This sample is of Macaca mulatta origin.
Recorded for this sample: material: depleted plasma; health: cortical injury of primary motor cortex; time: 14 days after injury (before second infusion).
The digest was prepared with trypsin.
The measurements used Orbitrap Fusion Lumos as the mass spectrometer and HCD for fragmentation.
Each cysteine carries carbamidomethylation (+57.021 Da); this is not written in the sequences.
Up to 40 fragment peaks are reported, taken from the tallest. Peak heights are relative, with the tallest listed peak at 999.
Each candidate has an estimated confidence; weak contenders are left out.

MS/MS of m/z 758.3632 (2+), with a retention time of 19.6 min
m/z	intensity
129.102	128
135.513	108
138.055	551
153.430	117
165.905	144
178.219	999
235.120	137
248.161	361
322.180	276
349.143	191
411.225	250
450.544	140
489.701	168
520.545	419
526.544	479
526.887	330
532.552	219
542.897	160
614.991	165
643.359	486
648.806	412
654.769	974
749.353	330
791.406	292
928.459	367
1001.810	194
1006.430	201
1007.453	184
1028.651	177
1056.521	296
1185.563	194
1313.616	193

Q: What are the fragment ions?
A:
y12-NH3^2: 648.806
y8: 928.459
y2: 248.161
precursor-H2O^2: 749.353
y10: 1056.521
y7: 791.406
y3: 411.225
b10: 1006.430
y11: 1185.563
y12: 1313.616
y1-H2O: 129.102

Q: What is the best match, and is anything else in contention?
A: TTQEGAHGSHVYTK
Conf.: 0.99

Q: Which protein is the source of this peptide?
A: Alpha-2-macroglobulin (A2M, I0FKF5), residues 1134 to 1147; it is shared, with other genes numbering 2.

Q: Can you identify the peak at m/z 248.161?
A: The peak at m/z 248.161 is assigned to y2, which represents the last 2 residues (TK), charge 1+.

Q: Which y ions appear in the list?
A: y2, y3, y7, y8, y10, y11 and y12.

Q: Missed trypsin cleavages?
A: None were missed.